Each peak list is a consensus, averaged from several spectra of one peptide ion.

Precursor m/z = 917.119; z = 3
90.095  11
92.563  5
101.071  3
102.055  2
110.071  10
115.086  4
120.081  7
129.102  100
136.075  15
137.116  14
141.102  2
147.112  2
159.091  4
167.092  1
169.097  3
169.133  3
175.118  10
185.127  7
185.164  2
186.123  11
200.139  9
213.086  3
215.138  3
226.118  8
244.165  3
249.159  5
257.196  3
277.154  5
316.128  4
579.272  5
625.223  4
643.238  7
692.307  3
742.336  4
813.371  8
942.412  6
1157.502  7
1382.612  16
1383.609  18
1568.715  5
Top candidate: AKKPDN[+0.9840]WEIVGKPQSQEAYGCMLR
Estimated confidence: likely, 80%
Runners-up: AKKPDNWEIVGKPQ[+0.9840]SQEAYGCMLR, long shot, 10%
Too few site-determining ions to place the modification firmly.
From protein: Glutamate/aspartate import solute-binding protein (gltI, P37902)
Location: 216-239
Fragment matches, taking the likeliest candidate:
90.095  11 n/a
92.563  5 n/a
101.071  3 immonium Q
102.055  2 immonium E
110.071  10 n/a
115.086  4 n/a
120.081  7 n/a
129.102  100 n/a
136.075  15 immonium Y
137.116  14 n/a
141.102  2 n/a
147.112  2 n/a
159.091  4 immonium W
167.092  1 n/a
169.097  3 n/a
169.133  3 n/a
175.118  10 y(1)
185.127  7 n/a
185.164  2 n/a
186.123  11 n/a
200.139  9 b(2)
213.086  3 n/a
215.138  3 n/a
226.118  8 n/a
244.165  3 n/a
249.159  5 n/a
257.196  3 n/a
277.154  5 n/a
316.128  4 n/a
579.272  5 y(5)
625.223  4 n/a
643.238  7 int PDN[+0.9840]WE
692.307  3 n/a
742.336  4 y(6)
813.371  8 y(7)
942.412  6 y(8)
1157.502  7 y(10)
1382.612  16 y(12)
1383.609  18 y(12)+i
1568.715  5 n/a

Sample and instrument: Taxonomy: Escherichia coli. The peptide ions were fragmented by HCD.